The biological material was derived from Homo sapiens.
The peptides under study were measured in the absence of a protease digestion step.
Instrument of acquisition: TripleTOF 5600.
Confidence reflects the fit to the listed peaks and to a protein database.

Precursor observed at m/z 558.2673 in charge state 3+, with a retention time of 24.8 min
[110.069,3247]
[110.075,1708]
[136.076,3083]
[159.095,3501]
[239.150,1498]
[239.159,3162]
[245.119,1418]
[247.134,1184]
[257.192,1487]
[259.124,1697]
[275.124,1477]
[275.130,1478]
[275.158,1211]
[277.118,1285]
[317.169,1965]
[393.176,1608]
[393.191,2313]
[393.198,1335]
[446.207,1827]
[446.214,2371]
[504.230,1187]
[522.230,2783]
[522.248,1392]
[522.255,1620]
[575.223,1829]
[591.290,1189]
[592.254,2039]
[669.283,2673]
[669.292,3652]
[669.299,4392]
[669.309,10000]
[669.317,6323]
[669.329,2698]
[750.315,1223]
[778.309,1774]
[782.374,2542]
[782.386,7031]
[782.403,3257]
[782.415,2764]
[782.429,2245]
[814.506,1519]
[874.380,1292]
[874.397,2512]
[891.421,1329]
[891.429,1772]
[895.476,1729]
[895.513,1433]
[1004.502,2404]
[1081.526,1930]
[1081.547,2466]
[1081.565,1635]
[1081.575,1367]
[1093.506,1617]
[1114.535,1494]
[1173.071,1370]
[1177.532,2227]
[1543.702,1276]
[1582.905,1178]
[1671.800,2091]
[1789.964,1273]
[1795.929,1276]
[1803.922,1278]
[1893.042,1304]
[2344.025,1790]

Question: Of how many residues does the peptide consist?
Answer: A total of 12 residues.

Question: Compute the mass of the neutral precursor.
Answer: That works out to 1671.780 Da: (m/z − 1.00728) × 3.

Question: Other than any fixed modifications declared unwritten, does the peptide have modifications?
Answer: The answer is no.

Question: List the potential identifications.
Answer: WMHHWLLFEMSR
Confidence: confident

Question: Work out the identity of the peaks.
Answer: 110.07 H immonium; 159.10 a1; 245.12 y2-NH3; 393.19 y3; 446.21 b6++; 504.23 y4-H2O; 522.23 y4; 592.25 b4; 669.30 y5; 669.33 y10-H2O++; 778.31 b5; 782.39 y6; 891.42 b6; 895.48 y7; 1004.50 b7; 1081.55 y8

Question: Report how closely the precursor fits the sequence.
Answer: A theoretical m/z of 558.2674 puts the error at -0.1 ppm.